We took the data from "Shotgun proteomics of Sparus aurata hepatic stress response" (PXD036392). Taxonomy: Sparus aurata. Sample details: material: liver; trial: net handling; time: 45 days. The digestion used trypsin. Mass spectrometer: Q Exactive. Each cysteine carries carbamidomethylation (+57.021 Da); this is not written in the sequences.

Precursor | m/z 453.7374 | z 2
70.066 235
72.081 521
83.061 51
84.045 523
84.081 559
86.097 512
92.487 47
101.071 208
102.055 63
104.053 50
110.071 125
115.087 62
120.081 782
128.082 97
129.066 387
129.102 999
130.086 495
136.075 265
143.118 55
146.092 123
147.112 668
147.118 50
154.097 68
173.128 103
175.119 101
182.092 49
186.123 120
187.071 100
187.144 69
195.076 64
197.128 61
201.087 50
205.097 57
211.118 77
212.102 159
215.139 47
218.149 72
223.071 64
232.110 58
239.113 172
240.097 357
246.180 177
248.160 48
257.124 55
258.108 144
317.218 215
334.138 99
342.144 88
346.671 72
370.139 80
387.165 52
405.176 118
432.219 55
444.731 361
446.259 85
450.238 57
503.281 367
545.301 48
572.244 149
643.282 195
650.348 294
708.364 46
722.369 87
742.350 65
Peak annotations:
- y_1-H2O, 129.102
- imm F, 120.081
- y_1, 147.112
- imm K-NH3, 84.081
- imm E-H2O, 84.045
- imm V, 72.081
- y_1-NH3, 130.086
- y_5, 503.281
- p-H2O++, 444.731
- b_2-NH3, 240.097
- y_6, 650.348
- y_3, 317.218
- a_1, 101.071
- b_6-H2O, 643.282
- y_2, 246.180
- b_2-H2O, 239.113
- b_5-H2O, 572.244
- int(GEA), 258.108
- int(FGEA), 405.176
- int(GE), 187.071
- int(FGE), 334.138
- y_4, 446.259
- b_7-H2O, 742.350
- imm E, 102.055
- int(FG), 205.097
- b_2, 257.124
- b_3-NH3, 387.165
- int(EA), 201.087
Sequences that fit:
1. QQFGEAVK - 0.99
Monoisotopic mass: 905.4607 Da
Matched intensity: 68%
Neutral mass: 905.460 Da
Order not fixed by the main ion series: none